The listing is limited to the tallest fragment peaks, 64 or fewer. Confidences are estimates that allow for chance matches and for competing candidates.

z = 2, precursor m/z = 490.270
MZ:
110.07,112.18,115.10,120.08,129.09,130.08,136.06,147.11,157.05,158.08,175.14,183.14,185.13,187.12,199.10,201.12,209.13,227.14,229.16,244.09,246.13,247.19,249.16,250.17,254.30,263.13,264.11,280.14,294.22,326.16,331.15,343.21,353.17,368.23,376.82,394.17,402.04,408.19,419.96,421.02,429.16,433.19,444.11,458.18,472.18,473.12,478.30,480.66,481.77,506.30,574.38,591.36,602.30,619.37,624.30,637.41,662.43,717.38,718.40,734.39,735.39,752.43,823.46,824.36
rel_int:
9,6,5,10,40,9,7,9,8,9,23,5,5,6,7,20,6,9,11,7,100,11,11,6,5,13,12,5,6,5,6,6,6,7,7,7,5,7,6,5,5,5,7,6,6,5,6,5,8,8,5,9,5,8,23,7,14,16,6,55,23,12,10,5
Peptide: RSVYIDAR (prob. 0.99)
Mods: none
Molecular formula: C42H70N14O13
Monoisotopic mass: 978.5247 Da
Intensity explained: 53%
Bonds covered: 7 of 7
Protein's organism: Mus musculus
What each peak is: 129.09 (a1), 136.06 (imm Y), 157.05 (y1-H2O), 158.08 (y1-NH3), 175.14 (y1), 227.14 (b2-NH3), 229.16 (y2-NH3), 244.09 (b2), 246.13 (y2), 326.16 (b3-NH3), 478.30 (a4), 506.30 (b4), 591.36 (a5), 602.30 (b5-NH3), 619.37 (b5), 637.41 (y5), 717.38 (b6-NH3), 734.39 (b6), 735.39 (b6 isotope), 823.46 (y7), 824.36 (y7 isotope)

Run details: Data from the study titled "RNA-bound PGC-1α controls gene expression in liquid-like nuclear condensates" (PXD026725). Source organism: Mus musculus. Protease for the digest: trypsin. Low-resolution MS/MS; allow 0.5 m/z on fragment masses.